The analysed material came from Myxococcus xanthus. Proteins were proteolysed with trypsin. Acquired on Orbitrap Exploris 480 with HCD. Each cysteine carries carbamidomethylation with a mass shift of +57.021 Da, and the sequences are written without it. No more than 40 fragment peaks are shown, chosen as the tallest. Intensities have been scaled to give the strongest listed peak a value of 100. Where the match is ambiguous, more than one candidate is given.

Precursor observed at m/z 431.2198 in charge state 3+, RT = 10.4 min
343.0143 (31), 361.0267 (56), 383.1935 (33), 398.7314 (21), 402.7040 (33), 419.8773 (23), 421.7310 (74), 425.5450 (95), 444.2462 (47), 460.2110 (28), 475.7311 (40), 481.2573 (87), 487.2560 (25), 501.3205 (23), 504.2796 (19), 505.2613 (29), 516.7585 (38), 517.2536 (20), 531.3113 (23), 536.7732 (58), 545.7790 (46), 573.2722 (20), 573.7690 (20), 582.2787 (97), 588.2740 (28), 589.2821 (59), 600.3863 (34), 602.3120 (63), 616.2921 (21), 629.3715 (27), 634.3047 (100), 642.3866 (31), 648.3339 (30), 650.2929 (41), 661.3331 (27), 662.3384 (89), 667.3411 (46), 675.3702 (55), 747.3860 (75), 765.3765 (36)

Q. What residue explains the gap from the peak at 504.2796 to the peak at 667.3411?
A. Observed 163.0615, residue mass 163.0633, matched to tyrosine (Y).

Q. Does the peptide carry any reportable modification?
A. Modifications to report: none.

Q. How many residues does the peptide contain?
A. Length: 10 residues.

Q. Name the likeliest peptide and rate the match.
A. KMLDHYQQTK (0.99)

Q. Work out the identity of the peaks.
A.
- 504.28: y4
- 667.34: y5 +Y
- 402.70: y6²⁺ +H
- 460.21: y7²⁺ +D
- 516.76: y8²⁺ +L
- 582.28: y9²⁺ +M
- 573.27: b9²⁺
- 487.26: y4-NH3
- 573.77: y9-NH3²⁺
- 425.55: precursor-NH3³⁺